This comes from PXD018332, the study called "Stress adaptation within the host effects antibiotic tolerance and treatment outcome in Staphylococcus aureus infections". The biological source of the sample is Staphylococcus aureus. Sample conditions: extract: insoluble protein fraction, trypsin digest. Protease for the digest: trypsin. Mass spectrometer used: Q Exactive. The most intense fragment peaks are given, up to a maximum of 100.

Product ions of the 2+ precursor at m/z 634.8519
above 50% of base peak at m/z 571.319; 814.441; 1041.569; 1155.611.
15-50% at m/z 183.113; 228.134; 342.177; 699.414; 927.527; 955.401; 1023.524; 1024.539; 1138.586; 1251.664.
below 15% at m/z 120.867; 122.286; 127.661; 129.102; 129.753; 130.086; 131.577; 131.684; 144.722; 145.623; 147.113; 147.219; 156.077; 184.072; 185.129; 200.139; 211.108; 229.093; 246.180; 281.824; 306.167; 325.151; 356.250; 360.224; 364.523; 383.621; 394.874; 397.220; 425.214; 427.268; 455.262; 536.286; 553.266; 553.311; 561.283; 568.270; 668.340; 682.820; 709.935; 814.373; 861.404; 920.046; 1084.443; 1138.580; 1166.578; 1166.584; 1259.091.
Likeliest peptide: INNLDKPNNVK (confident)
Mods: none
Calculated monoisotopic mass: 1267.6884 Da
Precursor error: +0.6 ppm
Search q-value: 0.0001
Neutral mass: 1267.689 Da
Residues whose order the peaks leave open: P7-N8
Identified fragments:
571.32	y5
1041.57	y9
1155.61	y10
814.44	y7
699.41	y6
342.18	b3
228.13	b2
927.53	y8
1024.54	y9-NH3
1138.59	y10-NH3
1023.52	b9
147.11	y1
129.10	y1-H2O
200.14	a2
325.15	b3-NH3
229.09	int(NN)
246.18	y2
425.21	int(PNNV)
427.27	a4
553.27	b5-NH3
455.26	b4
211.11	b2-NH3
360.22	y3
130.09	y1-NH3